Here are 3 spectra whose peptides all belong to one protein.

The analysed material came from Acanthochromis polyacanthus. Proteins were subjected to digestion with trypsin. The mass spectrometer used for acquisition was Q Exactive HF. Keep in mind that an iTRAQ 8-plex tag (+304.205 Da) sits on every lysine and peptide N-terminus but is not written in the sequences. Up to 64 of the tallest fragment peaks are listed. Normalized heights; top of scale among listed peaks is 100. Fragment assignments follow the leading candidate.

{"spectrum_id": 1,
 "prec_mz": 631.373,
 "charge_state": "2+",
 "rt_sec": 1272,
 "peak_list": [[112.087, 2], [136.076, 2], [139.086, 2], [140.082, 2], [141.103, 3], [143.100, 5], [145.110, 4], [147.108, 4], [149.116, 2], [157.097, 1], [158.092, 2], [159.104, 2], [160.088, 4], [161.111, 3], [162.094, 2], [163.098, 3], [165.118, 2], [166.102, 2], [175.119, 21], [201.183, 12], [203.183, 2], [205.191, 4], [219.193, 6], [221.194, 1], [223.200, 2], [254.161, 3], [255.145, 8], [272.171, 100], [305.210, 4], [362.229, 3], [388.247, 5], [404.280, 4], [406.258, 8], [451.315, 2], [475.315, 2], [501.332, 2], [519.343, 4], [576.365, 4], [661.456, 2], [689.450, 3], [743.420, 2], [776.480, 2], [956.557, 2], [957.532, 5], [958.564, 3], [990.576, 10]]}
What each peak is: 112.09 is imm. R-NH3, 158.09 is y1-NH3, 175.12 is y1, 254.16 is y2-H2O, 255.15 is y2-NH3, 272.17 is y2, 305.21 is tag ion, 406.26 is b1, 501.33 is b2-H2O, 519.34 is b2, 576.37 is b3, 661.46 is a4, 689.45 is b4, 776.48 is b5, 990.58 is b7
Ranked matches:
1. TIGISVDPR [99%]

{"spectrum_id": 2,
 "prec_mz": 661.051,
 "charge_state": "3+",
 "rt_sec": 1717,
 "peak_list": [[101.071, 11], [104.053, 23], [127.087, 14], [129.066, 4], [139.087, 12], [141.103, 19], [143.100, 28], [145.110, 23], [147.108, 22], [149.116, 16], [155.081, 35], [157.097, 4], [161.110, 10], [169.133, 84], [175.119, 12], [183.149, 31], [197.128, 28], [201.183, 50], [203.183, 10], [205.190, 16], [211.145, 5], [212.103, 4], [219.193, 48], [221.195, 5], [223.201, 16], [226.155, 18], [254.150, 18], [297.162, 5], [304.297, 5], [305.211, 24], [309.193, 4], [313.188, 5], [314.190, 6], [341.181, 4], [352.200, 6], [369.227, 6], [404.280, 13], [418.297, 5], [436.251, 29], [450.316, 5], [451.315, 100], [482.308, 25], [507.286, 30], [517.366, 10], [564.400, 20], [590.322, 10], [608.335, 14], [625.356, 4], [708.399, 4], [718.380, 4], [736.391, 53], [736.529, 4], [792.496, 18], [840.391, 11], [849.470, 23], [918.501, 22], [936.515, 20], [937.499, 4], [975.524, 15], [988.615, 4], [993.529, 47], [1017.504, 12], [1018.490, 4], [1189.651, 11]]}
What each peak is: 101.07 is imm. Q, 104.05 is imm. M, 254.15 is int. GPV, 305.21 is tag ion, 341.18 is int. SGPV, 436.25 is b1, 451.32 is y1, 507.29 is b2, 564.40 is y2, 590.32 is b3-H2O, 608.34 is b3, 708.40 is a4, 718.38 is b4-H2O, 736.39 is b4, 792.50 is y4, 849.47 is b5, 918.50 is b6-H2O, 936.52 is b6, 975.52 is b7-H2O, 988.62 is y6, 993.53 is b7, 1189.65 is b9
Ranked matches:
1. MATQLSGPVMPIK [99%]

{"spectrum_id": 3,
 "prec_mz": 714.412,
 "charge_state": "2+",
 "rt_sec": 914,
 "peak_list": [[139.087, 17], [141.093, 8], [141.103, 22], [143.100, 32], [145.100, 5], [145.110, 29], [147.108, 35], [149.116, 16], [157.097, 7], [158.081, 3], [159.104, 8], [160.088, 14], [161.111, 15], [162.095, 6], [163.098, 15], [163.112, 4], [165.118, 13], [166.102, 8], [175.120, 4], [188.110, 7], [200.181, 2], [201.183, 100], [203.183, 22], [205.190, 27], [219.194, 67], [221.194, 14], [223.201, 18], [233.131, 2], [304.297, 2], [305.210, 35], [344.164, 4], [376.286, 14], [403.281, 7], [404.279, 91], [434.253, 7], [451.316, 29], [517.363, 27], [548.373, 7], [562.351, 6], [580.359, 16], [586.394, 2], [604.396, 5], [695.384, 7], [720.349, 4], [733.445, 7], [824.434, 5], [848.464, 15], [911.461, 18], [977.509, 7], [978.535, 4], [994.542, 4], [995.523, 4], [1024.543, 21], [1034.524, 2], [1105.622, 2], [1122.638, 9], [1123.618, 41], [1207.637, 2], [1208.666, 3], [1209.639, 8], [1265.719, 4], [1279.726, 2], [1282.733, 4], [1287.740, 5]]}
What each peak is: 305.21 is tag ion, 376.29 is a1, 404.28 is b1, 451.32 is y1, 517.36 is b2, 562.35 is y2-H2O, 580.36 is y2, 604.40 is b3, 695.38 is y3, 733.45 is b4, 824.43 is y4, 848.46 is b5, 911.46 is y5, 977.51 is b6, 1024.54 is y6
Ranked matches:
1. VISEDEK [99%]

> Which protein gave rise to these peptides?
60S ribosomal protein L13 (A0A3Q1HDH8).

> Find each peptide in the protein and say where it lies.
TIGISVDPR (93-101), MATQLSGPVMPIK (146-158), VISEDEK (168-174).

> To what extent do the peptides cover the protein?
29 of 211 residues, which is 14%.